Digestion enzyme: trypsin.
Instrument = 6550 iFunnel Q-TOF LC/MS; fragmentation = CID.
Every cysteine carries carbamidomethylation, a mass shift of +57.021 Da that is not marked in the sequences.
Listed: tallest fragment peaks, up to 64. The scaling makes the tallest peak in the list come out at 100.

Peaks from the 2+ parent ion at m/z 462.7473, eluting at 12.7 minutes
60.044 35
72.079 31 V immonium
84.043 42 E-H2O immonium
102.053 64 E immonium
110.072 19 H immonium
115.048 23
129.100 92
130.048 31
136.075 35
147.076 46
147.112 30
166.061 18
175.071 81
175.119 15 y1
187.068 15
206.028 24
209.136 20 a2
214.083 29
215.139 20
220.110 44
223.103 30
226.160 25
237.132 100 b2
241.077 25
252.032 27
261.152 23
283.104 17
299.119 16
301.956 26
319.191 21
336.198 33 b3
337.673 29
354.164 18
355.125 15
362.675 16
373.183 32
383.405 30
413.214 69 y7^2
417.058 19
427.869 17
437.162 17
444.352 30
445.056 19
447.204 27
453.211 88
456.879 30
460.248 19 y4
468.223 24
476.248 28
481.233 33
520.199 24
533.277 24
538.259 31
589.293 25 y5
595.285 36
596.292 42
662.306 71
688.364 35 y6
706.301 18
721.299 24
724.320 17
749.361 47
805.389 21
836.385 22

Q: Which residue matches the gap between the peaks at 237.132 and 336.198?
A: Measured gap 99.066 versus residue mass 99.068: a match to valine (V).

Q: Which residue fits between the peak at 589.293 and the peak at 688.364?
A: The residue matching the gap of 99.071 is valine (V), residue mass 99.068.

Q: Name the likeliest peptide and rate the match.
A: {"VHVEEGVR": 0.98}